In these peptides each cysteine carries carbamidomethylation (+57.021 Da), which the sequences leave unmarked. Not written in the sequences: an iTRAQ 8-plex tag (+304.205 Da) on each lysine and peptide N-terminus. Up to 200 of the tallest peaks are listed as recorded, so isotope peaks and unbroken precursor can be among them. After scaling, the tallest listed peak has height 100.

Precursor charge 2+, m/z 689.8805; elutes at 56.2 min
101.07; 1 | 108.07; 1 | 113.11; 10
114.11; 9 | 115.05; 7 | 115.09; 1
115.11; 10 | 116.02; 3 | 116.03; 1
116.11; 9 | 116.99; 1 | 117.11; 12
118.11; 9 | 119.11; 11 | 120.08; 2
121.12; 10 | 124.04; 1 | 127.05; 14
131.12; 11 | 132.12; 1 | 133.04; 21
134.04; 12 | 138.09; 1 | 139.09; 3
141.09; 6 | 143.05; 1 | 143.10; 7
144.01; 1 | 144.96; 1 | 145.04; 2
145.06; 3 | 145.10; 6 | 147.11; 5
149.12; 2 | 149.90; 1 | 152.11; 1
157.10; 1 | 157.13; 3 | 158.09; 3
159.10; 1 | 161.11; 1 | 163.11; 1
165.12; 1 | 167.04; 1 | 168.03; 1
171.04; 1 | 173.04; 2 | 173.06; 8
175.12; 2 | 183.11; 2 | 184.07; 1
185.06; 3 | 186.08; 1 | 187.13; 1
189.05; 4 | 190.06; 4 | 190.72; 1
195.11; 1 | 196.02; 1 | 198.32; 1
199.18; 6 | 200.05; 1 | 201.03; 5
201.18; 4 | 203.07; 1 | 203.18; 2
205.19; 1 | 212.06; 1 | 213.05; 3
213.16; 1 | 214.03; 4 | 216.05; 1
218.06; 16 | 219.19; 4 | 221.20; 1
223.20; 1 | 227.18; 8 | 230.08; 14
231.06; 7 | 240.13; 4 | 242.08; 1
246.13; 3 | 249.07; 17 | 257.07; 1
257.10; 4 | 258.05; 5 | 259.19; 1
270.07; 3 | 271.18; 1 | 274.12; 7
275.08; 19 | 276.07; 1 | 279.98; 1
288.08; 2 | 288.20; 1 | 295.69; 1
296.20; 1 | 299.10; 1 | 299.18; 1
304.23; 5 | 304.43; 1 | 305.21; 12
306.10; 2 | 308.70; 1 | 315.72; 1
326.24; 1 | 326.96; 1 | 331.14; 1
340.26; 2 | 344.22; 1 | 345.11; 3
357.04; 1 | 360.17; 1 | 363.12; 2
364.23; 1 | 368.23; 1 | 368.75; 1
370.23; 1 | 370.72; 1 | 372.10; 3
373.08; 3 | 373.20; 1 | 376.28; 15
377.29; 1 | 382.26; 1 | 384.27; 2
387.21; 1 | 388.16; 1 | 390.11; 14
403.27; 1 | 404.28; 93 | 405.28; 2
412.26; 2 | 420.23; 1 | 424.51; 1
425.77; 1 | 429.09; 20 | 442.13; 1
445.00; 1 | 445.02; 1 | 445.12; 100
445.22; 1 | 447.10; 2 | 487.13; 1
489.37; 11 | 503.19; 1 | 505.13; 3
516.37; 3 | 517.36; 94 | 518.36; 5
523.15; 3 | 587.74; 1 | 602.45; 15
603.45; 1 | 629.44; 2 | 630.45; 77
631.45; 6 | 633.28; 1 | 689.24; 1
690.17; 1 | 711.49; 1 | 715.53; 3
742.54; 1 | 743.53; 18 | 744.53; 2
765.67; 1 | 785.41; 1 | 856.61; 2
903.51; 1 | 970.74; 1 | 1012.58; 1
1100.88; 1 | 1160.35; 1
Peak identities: 249.07 is y2 +DD, 306.10 is y3 +G, 363.12 is y4 +G, 523.15 is y5 +C, 404.28 is b1 +V, 517.36 is b2 +L, 630.45 is b3 +L, 743.53 is b4 +I, 856.61 is b5 +L, 116.03 is y1-H2O, 231.06 is y2-H2O, 288.08 is y3-H2O, 345.11 is y4-H2O, 505.13 is y5-H2O, 376.28 is a1, 489.37 is a2, 602.45 is a3, 715.53 is a4, 115.05 is int(GG), 145.06 is int(GD-CO), 173.06 is int(GD), 190.06 is int(CG-CO), 199.18 is int(LL-CO), 218.06 is int(CG), 227.18 is int(LL), 230.08 is int(GGD), 246.13 is int(LC-CO), 274.12 is int(LC), 275.08 is int(CGG), 331.14 is int(LCG), 340.26 is int(LLI), 387.21 is int(ILC), 388.16 is int(LCGG), 390.11 is int(CGGD), 133.04 is Imm-C(cam), 305.21 is tag ion, 113.11 is reporter, 114.11 is reporter, 115.11 is reporter, 116.11 is reporter, 117.11 is reporter, 118.11 is reporter, 119.11 is reporter, 121.12 is reporter, 377.29 is a1 isotope, 405.28 is b1 isotope, 518.36 is b2 isotope, 603.45 is a3 isotope, 631.45 is b3 isotope, 744.53 is b4 isotope
Peptide call: VLLILCGGDD
Confidence: very high
Modifications: only the fixed ones | Chemical formula: C53[13C]7H103N14[15N]O19S | Calculated monoisotopic mass: 1377.7481 Da | Matched intensity: 65% | Bonds covered: 8 of 9 | From protein: Annexin A4 (Anxa4, P55260) | Position in protein: 310-319

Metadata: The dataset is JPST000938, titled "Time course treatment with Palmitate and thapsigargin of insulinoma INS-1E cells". The biological source of the sample is Rattus rattus. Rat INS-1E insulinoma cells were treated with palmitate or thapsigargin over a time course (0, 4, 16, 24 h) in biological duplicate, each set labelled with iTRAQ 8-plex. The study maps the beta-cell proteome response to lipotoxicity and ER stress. Conditions of this sample: material: INS-1E insulinoma cells; strain: INS-1E. The peptides result from digestion with trypsin. Fragmentation was carried out by HCD, with LTQ Orbitrap Velos as the instrument.